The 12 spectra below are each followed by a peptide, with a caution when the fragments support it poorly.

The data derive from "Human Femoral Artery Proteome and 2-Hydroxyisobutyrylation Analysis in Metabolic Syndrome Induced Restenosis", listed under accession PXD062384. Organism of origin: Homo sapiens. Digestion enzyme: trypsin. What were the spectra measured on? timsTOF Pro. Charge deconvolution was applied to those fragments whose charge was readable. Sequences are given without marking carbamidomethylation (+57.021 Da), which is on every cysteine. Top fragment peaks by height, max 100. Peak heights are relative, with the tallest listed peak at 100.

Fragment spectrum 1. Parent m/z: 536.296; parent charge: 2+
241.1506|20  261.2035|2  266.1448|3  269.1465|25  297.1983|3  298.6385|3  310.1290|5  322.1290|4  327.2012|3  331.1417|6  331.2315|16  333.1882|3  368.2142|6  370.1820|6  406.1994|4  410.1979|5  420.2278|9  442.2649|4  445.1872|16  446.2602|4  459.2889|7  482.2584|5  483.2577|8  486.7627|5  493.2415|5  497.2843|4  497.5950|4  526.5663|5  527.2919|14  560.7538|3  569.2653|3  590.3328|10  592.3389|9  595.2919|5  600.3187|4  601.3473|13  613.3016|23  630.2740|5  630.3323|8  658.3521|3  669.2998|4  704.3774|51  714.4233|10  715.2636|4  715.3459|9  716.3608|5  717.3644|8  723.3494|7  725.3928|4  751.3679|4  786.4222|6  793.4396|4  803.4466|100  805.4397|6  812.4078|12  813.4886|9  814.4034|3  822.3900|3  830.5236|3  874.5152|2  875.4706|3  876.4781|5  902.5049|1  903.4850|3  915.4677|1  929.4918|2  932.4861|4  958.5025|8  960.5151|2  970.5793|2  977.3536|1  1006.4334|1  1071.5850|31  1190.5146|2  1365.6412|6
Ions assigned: y3 (331.2315), y4 (459.2889), y5 (590.3328), y6 (704.3774), y7 (803.4466), y8 (932.4861), b2 (269.1465), b3 (368.2142), b4 (482.2584), b5 (613.3016), b7 (812.4078), y4-NH3 (442.2649), y7-NH3 (786.4222), y8-NH3 (915.4677), b5-H2O (595.2919), b6-H2O (723.3494), a2 (241.1506), precursor-H2O 2+ (527.2919), precursor (1071.5850), int. MQA (331.1417), int. NMQA (445.1872)
Suggested sequence: (+26)-LEVNMQALK 85%

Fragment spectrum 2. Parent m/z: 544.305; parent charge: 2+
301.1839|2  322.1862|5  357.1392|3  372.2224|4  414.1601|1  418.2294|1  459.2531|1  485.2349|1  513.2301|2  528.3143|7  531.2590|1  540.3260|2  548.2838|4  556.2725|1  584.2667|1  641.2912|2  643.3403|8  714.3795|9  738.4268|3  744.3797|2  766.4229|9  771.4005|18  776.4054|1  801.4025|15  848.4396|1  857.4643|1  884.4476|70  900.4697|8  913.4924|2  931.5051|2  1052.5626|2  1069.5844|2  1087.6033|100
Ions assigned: y2 (322.1862), y4 (548.2838), y8 2+ (459.2531), b6 (540.3260), b8 (766.4229), b9 (913.4924), y4-NH3 (531.2590), y6-NH3 (744.3797), y7-NH3 (801.4025), y8-NH3 (900.4697), a8 (738.4268), precursor (1087.6033)
Suggested sequence: GLVGGRPEFR 90%

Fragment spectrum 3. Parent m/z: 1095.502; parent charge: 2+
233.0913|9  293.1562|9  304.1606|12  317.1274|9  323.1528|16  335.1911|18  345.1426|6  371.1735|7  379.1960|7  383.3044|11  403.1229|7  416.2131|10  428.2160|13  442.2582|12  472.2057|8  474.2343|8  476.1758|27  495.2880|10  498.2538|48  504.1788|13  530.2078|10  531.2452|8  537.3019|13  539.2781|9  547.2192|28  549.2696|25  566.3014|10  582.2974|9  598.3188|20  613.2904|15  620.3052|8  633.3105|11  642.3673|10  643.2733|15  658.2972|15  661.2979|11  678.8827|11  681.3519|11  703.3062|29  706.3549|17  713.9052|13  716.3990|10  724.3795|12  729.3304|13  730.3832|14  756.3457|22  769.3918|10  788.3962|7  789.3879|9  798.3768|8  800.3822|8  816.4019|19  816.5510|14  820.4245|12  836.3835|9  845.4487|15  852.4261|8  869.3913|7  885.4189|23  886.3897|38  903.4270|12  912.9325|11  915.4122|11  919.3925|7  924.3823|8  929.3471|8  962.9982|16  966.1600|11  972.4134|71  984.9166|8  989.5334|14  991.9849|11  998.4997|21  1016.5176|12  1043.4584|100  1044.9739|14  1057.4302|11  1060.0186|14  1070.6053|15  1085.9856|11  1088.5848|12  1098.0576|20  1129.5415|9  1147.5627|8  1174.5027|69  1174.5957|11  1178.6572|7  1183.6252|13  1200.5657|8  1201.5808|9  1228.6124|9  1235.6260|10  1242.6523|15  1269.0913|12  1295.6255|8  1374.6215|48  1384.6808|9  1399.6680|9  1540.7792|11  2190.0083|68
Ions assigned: y3 (335.1911), y4 (498.2538), y6 (756.3457), y8 (972.4134), y9 (1043.4584), y10 (1174.5027), y12 (1374.6215), y18 2+ (1044.9739), b2 (233.0913), b4 (476.1758), b5 (547.2192), b7 (816.4019), b8 (903.4270), b9 (1016.5176), b10 (1147.5627), y16-H2O 2+ (912.9325), b6-NH3 (643.2733), b7-H2O (798.3768), b8-H2O (885.4189), b8-NH3 (886.3897), b9-H2O (998.4997), b10-H2O (1129.5415), b11-H2O (1200.5657), b11-NH3 (1201.5808), b16-H2O 2+ (919.3925), a7 (788.3962), precursor (2190.0083), int. DQAL (428.2160)
Suggested sequence: TMDQALK(fo)SLMASEEEYSTK 90%

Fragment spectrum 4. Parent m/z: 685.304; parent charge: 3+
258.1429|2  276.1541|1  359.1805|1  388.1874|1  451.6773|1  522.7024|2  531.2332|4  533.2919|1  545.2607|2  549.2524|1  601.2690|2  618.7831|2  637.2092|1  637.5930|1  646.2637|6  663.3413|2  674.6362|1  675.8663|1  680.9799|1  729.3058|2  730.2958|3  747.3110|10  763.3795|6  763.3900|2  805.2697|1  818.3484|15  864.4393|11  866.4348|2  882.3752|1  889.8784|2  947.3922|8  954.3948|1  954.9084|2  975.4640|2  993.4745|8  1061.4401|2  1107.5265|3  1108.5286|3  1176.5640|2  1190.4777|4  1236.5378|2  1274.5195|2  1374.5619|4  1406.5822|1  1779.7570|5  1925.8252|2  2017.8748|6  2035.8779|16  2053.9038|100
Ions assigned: y2 (276.1541), y4 (533.2919), y6 (763.3795), y7 (864.4393), y8 (993.4745), y9 (1107.5265), y10 (1236.5378), y10 2+ (618.7831), b4 (531.2332), b5 (646.2637), b6 (747.3110), b7 (818.3484), b8 (947.3922), b9 (1061.4401), b10 (1190.4777), b15 2+ (889.8784), b16 2+ (954.3948), y2-H2O (258.1429), y8-H2O (975.4640), y9-H2O 2+ (545.2607), b6-H2O (729.3058), b6-NH3 (730.2958), b9-NH3 2+ (522.7024), b11-NH3 (1274.5195), b12-H2O (1374.5619), precursor (2053.9038), y9 13C (1108.5286)
Suggested sequence: RMQN(deam)DTAENETTEKEEK 80%; or RMQ(deam)NDTAENETTEKEEK 15%
Same sequence; the site is what is uncertain.

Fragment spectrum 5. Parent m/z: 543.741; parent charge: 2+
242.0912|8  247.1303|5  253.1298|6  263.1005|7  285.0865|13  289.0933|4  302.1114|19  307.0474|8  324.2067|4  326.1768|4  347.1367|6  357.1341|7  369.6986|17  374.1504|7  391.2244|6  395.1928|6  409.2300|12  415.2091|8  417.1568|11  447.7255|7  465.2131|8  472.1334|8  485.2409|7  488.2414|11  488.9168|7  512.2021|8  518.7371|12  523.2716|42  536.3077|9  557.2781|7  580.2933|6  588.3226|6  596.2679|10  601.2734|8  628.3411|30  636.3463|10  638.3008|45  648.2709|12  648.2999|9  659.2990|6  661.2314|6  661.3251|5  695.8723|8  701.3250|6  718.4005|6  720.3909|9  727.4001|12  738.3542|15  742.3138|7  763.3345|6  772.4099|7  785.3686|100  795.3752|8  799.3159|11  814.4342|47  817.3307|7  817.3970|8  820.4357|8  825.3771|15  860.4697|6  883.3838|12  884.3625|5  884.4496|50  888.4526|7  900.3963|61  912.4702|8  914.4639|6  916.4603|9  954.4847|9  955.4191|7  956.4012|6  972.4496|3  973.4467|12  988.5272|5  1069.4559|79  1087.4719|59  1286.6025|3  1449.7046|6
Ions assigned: y2 (253.1298), y3 (409.2300), y4 (523.2716), y5 (638.3008), y6 (785.3686), y7 (900.3963), b2 (302.1114), b5-NH3 (661.2314), b6-NH3 (817.3307)
Suggested sequence: WDFDNRPH 99%

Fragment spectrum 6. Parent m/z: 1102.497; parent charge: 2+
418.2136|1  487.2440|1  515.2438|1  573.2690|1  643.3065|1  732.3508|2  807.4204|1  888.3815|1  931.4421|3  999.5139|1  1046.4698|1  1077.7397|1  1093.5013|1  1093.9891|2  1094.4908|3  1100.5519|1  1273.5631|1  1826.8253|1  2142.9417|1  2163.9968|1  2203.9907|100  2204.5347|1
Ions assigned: y6 (732.3508), y8 (931.4421), y9 (1046.4698), y17 (1826.8253), b4 (515.2438), b6 (643.3065), b12 (1273.5631), precursor-H2O 2+ (1093.5013), precursor-NH3 2+ (1093.9891), precursor (2203.9907), precursor-NH3 2+ 13C (1094.4908)
Suggested sequence: (+26)-FFGHGAEDSLADQAANEWGR 35%

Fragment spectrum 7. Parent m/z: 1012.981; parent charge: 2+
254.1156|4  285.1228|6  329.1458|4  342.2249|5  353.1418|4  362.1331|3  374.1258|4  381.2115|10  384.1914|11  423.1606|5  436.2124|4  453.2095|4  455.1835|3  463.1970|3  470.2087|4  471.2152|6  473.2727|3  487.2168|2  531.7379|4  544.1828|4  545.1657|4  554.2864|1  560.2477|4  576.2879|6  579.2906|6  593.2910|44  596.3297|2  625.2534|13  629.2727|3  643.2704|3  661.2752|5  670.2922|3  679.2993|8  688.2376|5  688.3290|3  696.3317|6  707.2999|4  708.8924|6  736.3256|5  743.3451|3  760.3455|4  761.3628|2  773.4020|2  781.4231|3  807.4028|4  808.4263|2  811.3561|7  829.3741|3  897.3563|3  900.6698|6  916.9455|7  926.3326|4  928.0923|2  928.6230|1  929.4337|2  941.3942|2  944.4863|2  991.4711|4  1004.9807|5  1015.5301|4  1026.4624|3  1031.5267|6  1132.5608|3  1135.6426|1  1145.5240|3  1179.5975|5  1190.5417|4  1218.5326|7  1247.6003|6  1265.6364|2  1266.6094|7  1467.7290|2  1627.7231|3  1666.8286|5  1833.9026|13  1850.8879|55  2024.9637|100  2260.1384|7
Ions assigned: y3 (381.2115), y5 (593.2910), y8 (944.4863), y9 (1031.5267), y11 (1265.6364), y16 (1666.8286), y18 (1850.8879), b8 (661.2752), b9 (760.3455), b13 (1218.5326), y11-H2O (1247.6003), y18-H2O 2+ (916.9455), b3-H2O (254.1156), b6-H2O (455.1835), b8-H2O (643.2704), b10-H2O (829.3741), a13 (1190.5417), precursor (2024.9637), int. SPSG (329.1458), int. PSGGST (487.2168)
Suggested sequence: SSPSGGSTVSFSHTLPDFSK 90%

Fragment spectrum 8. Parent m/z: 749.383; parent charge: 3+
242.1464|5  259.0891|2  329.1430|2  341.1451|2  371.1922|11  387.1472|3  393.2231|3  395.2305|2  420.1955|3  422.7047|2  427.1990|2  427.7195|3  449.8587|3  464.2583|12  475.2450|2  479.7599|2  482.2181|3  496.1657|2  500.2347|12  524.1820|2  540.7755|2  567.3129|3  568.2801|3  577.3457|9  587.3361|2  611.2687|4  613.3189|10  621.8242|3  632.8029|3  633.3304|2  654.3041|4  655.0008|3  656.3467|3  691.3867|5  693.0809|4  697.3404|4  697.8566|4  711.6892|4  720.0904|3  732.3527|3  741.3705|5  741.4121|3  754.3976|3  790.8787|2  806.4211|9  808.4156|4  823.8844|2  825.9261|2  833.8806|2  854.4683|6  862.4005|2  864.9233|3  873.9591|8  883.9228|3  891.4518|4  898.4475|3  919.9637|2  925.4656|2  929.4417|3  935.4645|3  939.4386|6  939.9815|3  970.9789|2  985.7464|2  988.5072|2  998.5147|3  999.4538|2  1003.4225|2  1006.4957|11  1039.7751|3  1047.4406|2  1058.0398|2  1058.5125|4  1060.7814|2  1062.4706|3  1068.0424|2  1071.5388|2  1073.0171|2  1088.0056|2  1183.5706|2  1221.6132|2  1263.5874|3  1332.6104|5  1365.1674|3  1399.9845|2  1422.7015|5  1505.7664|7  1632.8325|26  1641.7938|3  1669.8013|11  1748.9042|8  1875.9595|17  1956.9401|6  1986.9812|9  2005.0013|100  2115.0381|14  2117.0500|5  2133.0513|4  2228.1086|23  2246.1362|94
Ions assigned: y3 (393.2231), y4 (464.2583), y5 (577.3457), y6 (691.3867), y7 (806.4211), y8 (935.4645), y9 (1006.4957), y10 2+ (568.2801), y11 2+ (632.8029), y13 (1505.7664), y15 2+ (873.9591), y16 (1875.9595), y17 (2005.0013), y18 (2133.0513), y18 3+ (711.6892), b2 (242.1464), b3 (371.1922), b4 (500.2347), b5 (613.3189), b6 (741.3705), b7 (854.4683), b11 2+ (656.3467), b14 (1669.8013), y14-H2O 2+ (808.4156), y17-H2O (1986.9812), y18-H2O (2115.0381), y18-H2O 2+ (1058.0398), y18-NH3 2+ (1058.5125), b4-H2O (482.2181), b12-H2O (1422.7015), a14 (1641.7938), precursor (2246.1362)
Suggested sequence: LQEEIQLKEEAEN(deam)NLAAFR 95%

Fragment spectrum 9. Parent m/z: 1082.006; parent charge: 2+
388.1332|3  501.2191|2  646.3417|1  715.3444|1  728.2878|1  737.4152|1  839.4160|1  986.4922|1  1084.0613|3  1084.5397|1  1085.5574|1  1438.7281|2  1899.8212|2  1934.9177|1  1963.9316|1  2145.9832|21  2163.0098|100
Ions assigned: y6 (737.4152), y15 (1963.9316), b5 (646.3417), b15-H2O (1899.8212), precursor (2163.0098)
Suggested sequence: QAWFIENEEQEYVQTVK + a sodium ion in place of a proton (+21.982 Da) (site open) 40%

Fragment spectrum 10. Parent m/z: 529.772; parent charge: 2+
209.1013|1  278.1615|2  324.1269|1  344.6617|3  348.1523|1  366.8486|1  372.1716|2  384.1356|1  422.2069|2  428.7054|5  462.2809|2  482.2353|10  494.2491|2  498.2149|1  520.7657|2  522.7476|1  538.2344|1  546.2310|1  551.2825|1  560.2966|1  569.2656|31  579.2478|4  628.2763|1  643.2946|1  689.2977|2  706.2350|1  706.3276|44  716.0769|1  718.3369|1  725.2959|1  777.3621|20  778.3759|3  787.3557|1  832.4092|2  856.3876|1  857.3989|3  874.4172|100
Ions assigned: y4 (482.2353), y5 (569.2656), y6 (706.3276), y7 (777.3621), y8 (874.4172), y9 2+ (494.2491), y6-NH3 (689.2977), y6-H2O 2+ (344.6617), y8-NH3 (857.3989), y8-H2O 2+ (428.7054), precursor-H2O 2+ (520.7657), int. AH (209.1013)
Suggested sequence: ALPAHSYSGR 99%

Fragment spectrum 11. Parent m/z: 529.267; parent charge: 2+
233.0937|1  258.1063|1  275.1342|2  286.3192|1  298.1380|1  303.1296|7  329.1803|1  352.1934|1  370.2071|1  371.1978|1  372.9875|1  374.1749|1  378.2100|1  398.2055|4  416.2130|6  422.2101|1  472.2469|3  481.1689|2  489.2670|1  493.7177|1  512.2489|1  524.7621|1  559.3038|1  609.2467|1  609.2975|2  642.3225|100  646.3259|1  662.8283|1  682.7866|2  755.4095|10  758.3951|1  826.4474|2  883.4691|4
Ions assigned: y4 (472.2469), y6 (642.3225), y7 (755.4095), y7 2+ (378.2100), y8 (826.4474), y9 (883.4691), b4 (303.1296), b5 (416.2130), y5-NH3 (512.2489), b5-H2O (398.2055), a4 (275.1342)
Suggested sequence: SSGALP(ox)GPAER 75%

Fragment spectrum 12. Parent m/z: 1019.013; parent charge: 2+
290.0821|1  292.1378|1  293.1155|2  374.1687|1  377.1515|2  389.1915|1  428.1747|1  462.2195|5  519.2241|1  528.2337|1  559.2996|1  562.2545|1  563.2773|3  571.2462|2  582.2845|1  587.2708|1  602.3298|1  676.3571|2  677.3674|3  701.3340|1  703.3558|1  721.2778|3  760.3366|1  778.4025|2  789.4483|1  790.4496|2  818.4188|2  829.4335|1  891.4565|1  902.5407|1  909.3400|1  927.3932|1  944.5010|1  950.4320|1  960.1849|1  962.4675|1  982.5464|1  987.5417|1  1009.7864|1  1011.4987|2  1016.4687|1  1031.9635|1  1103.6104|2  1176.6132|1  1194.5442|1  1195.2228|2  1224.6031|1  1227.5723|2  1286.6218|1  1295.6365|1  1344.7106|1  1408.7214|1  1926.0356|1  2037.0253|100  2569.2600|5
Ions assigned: y5 (563.2773), y6 (676.3571), y7 (789.4483), y8 (902.5407), b4 (519.2241), b6 (721.2778), y3-NH3 (374.1687), precursor (2037.0253)
Suggested sequence: KTCESDTLEALLLTASER 90%